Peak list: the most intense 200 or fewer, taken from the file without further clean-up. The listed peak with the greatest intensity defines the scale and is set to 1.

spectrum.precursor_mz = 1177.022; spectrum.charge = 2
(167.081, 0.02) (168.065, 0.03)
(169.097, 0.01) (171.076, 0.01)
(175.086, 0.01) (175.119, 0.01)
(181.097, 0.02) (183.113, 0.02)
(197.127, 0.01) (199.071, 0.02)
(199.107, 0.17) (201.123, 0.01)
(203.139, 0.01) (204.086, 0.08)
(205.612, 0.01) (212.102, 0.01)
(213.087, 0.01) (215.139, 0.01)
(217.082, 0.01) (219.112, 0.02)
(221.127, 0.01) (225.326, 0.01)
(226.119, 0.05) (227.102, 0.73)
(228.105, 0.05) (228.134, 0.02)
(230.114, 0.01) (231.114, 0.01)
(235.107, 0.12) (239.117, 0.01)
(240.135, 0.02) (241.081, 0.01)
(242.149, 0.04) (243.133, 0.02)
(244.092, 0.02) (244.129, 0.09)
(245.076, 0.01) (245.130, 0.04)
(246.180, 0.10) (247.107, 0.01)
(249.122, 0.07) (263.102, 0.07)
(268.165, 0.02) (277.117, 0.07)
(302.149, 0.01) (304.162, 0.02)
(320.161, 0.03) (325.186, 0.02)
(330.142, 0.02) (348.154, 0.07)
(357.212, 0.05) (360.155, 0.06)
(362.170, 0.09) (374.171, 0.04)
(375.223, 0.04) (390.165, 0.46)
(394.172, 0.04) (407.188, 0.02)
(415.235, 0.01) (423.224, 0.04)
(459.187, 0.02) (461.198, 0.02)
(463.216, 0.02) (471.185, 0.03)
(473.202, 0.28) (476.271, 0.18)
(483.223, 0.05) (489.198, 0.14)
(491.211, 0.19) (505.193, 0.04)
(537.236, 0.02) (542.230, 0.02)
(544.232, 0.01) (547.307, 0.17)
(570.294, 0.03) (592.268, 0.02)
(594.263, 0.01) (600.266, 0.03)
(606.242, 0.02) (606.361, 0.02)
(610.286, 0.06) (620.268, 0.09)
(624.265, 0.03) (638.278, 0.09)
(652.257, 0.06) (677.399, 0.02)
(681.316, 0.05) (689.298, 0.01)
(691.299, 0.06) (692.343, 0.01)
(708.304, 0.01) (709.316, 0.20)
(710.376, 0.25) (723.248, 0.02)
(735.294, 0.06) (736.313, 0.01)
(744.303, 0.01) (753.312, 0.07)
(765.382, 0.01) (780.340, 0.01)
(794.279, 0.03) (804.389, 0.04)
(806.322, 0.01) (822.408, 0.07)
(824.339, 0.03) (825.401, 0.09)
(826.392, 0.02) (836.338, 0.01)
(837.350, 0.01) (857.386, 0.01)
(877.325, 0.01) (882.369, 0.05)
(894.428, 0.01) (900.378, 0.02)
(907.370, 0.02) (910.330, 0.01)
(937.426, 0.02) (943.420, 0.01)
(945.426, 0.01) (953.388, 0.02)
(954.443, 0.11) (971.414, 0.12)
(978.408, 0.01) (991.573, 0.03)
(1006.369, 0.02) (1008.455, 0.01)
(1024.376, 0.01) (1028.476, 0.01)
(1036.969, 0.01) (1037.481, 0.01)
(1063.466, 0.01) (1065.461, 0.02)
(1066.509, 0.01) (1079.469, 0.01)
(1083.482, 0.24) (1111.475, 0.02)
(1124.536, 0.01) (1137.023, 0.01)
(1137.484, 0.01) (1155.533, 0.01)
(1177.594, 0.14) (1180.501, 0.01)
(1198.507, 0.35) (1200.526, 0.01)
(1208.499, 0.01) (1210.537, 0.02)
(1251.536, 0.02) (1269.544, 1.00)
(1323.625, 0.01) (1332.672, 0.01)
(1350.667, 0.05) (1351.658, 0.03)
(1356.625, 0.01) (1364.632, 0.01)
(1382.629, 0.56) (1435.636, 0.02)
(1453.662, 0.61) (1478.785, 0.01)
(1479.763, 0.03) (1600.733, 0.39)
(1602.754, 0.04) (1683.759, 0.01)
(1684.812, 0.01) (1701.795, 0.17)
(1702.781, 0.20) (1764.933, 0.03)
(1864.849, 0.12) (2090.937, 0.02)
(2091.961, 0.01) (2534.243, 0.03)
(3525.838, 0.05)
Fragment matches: 1269.54 is y11, 227.10 is internal PE, 1453.66 is y13, 1382.63 is y12, 390.17 is internal PEY, 1600.73 is y14, 1198.51 is y10, 710.38 is y6, 1083.48 is y9, 709.32 is internal PEYTFA, 491.21 is internal PEYT, 476.27 is y4, 199.11 is internal PE-CO, 1701.80 is y15, 547.31 is y5, 489.20 is b4, 235.11 is a2, 1864.85 is y16, 971.41 is b8, 954.44 is y8, 246.18 is y2, 638.28 is internal PEYTF, 825.40 is y7, 753.31 is b6, 263.10 is b2, 249.12 is internal TF, 360.16 is b3, 735.29 is b6-H2O, 652.26 is b5, 357.21 is y3-H2O, 882.37 is b7-H2O, 483.22 is internal YTFA, 228.11 is internal PE 13C, 375.22 is y3, 245.13 is internal FP, 374.17 is internal FPE, 471.19 is b4-H2O, 320.16 is internal TFA, 624.27 is a5, 2090.94 is y18, 900.38 is b7, 219.11 is internal FA, 1251.54 is y11-H2O, 537.24 is internal FPEY, 1065.46 is y9-H2O, 302.15 is internal TFA-H2O, 1155.53 is b10, 1036.97 is y18-H2O(2+), 1364.63 is y12-H2O, 1180.50 is y10-H2O, 943.42 is a8, 1683.76 is y15-H2O, 231.11 is internal TF-H2O, 217.08 is internal DE-CO, 221.13 is internal TF-CO, 245.08 is internal DE
Assignment: DFPEYTFAIADEEDYATEVK
Probability correct: 0.99
Calculated mass: 2352.0322 Da
Cleavages seen: 17 of 19
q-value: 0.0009
Protein match: Protein disulfide-isomerase A4 (Pdia4, P08003)
Position in protein: 437-456
Species: Mus musculus
Precursor neutral mass: 2352.029 Da

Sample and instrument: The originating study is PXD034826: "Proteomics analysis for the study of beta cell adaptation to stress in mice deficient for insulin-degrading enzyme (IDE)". Species: Mus musculus. Sample conditions: strain: NOD; material: pancreatic islets. Cleaved with trypsin. What were the spectra measured on? timsTOF. The software merged each recognised isotope cluster into one peak at charge 1.